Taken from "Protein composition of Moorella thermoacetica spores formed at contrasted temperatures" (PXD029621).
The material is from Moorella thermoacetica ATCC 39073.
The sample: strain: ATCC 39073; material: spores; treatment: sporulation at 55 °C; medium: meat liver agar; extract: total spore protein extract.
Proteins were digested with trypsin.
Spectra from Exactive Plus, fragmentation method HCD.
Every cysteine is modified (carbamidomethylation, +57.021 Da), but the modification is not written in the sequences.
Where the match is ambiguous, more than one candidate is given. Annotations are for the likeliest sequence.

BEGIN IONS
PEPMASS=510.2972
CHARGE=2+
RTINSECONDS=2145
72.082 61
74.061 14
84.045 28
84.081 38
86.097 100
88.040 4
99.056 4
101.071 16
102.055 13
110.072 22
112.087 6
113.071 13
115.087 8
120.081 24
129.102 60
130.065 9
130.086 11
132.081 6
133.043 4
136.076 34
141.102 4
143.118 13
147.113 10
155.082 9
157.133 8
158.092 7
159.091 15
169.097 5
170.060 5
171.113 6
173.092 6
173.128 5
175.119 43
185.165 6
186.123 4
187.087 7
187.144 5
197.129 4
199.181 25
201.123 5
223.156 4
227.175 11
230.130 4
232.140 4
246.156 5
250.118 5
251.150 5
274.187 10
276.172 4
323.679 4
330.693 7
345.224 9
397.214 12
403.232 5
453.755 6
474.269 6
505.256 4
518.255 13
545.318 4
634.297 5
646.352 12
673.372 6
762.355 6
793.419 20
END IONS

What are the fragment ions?
y1 +R: 175.12
y2 +V: 274.19
y3 +E: 403.23
y4 +D: 518.26
y5 +K: 646.35
y5^2+: 323.68
y6 +F: 793.42
y6^2+: 397.21
y7^2+ +L: 453.76
b2 +LL: 227.18
y1-NH3: 158.09
a2: 199.18
internal FK: 276.17
immonium V: 72.08
immonium E-H2O: 84.05
immonium K-NH3: 84.08
immonium L/I: 86.10
immonium D: 88.04
immonium E: 102.06
immonium R-NH3: 112.09
immonium F: 120.08

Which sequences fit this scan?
{"LLFKDEVR": "99%"}

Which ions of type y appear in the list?
y1, y2, y3, y4, y5, y6 and y7.